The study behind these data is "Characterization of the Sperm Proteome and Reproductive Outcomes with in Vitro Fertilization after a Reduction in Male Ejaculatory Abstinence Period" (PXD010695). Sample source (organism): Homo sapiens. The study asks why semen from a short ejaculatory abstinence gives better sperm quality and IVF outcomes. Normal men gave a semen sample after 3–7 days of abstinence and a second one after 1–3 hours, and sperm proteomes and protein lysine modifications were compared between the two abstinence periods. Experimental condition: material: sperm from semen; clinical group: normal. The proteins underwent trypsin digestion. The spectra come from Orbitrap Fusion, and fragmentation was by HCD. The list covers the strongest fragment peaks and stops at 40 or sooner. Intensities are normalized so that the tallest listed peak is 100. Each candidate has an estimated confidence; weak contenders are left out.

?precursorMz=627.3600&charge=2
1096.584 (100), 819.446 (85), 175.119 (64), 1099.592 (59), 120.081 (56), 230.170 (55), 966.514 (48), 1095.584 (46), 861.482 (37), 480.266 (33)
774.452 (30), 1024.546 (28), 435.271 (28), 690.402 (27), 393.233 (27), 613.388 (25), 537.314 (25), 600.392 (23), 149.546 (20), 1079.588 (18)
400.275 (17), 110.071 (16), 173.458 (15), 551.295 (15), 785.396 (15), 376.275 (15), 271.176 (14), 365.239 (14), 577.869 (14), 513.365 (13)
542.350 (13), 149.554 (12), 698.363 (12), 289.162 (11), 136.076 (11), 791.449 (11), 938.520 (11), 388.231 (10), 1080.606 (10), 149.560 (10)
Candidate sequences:
1. [TMT6plex]-YSPLEFLR (0.99)
Modified residues: a TMT 6/10/11-plex tag on the N-terminus
Chemical formula: C57[13C]4H93N12[15N]O15
Calculated mass: 1252.7019 Da
Precursor error: +2.9 ppm
Matched intensity: 52%
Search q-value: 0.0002
From protein: Elongation factor-like GTPase 1 (EFL1, Q7Z2Z2)
Protein positions: 529-536
Species: Homo sapiens
Neutral mass: 1252.705 Da
Order not fixed by the main ion series: P3-L4
Fragment ions:
120.081,imm. F
136.076,imm. Y
175.119,y1
230.170,cleaved tag
271.176,y2-NH3
365.239,a1
393.233,b1
435.271,y3
480.266,b2
690.402,b4
774.452,y6
791.449,a5
819.446,b5
861.482,y7
938.520,a6
966.514,b6
1079.588,b7